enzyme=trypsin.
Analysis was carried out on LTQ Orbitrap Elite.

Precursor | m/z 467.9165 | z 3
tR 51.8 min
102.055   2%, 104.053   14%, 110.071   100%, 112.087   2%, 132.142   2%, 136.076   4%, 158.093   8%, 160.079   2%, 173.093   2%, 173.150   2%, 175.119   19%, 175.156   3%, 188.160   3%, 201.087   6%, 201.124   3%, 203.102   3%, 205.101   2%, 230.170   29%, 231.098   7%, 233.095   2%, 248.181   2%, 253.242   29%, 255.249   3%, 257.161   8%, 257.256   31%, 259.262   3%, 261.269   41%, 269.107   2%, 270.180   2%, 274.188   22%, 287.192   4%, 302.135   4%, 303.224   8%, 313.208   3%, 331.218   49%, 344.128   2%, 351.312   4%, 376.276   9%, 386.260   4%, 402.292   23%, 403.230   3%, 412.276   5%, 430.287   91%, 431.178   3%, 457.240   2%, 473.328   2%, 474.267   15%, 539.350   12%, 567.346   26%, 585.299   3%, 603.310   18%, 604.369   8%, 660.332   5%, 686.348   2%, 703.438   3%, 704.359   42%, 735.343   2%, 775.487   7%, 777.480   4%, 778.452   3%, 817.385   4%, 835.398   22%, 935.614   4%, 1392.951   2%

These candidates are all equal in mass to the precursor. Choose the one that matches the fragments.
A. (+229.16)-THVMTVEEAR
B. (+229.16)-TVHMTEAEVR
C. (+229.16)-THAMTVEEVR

Best fit: B

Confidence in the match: very strong, 99%
Labelled peaks:
175.119 → y(1) +R
274.188 → y(2) +V
403.230 → y(3) +E
474.267 → y(4) +A
603.310 → y(5) +E
704.359 → y(6) +T
835.398 → y(7) +M
331.218 → b(1) +(+229.16)-T
430.287 → b(2) +V
567.346 → b(3) +H
158.093 → y(1)-NH3
257.161 → y(2)-NH3
457.240 → y(4)-NH3
585.299 → y(5)-H2O
686.348 → y(6)-H2O
817.385 → y(7)-H2O
412.276 → b(2)-H2O
303.224 → a(1)
402.292 → a(2)
539.350 → a(3)
173.093 → int. EA-CO
201.087 → int. EA
203.102 → int. TE-CO
205.101 → int. MT-CO
231.098 → int. TE
233.095 → int. MT
269.107 → int. HM
302.135 → int. TEA
431.178 → int. TEAE
102.055 → imm. E
104.053 → imm. M
110.071 → imm. H
112.087 → imm. R-NH3
230.170 → intact tag